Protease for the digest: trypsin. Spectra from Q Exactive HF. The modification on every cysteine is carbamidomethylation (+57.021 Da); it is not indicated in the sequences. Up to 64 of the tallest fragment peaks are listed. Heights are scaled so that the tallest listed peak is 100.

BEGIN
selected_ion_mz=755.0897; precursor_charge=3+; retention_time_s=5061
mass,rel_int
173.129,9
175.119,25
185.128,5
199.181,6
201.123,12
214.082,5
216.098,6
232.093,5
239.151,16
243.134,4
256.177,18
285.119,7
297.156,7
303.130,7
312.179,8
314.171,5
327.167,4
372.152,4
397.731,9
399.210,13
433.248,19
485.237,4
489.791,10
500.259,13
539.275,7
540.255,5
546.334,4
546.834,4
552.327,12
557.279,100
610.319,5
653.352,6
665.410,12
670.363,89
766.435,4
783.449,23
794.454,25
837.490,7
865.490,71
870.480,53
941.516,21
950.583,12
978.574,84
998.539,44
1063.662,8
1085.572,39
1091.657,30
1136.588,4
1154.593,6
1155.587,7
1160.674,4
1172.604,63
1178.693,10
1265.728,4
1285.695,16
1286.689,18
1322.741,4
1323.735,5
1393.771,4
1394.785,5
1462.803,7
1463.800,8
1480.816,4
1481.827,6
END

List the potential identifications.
{"VRPAQLEALLSSGASILGTSHR": "99%"}

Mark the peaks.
{"y5": 557.279, "y6": 670.363, "b9": 978.574, "b8": 865.490, "y12": 1172.604, "y8": 870.480, "y10": 998.539, "y11": 1085.572, "b10": 1091.657, "y1": 175.119, "b7": 794.454, "y7": 783.449, "y9": 941.516, "b8 2+": 433.248, "b2": 256.177, "y13 iso1": 1286.689, "y13": 1285.695, "b2-NH3": 239.151, "y3": 399.210, "y4": 500.259, "a9": 950.583, "b5": 552.327, "int LS": 201.123, "b6": 665.410, "b9 2+": 489.791, "b11": 1178.693, "int LS-CO": 173.129, "b7 2+": 397.731, "a10": 1063.662, "b15-NH3": 1463.800, "y2": 312.179, "int PAQ": 297.156, "y12-NH3": 1155.587, "b15-H2O": 1462.803, "a8": 837.490, "int SSGA": 303.130, "y12-H2O": 1154.593, "int SGA": 216.098, "b15 iso1": 1481.827, "int PAQLEA": 610.319, "b13 iso1": 1323.735, "int SSG-H2O": 214.082, "int AL": 185.128, "b14 iso1": 1394.785, "y5-NH3": 540.255, "int LEA": 314.171, "int SSG": 232.093, "b11-H2O": 1160.674, "b13": 1322.741, "b14": 1393.771, "b15": 1480.816, "b10 2+ iso1": 546.834, "b10 2+": 546.334, "int LE": 243.134, "b12": 1265.728}

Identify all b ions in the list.
b2, b5, b6, b7, b8, b9, b10, b11, b12, b13, b14 and b15.

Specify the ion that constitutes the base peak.
What appears at m/z 557.279 is y5, namely the last 5 residues (GTSHR), charge 1+.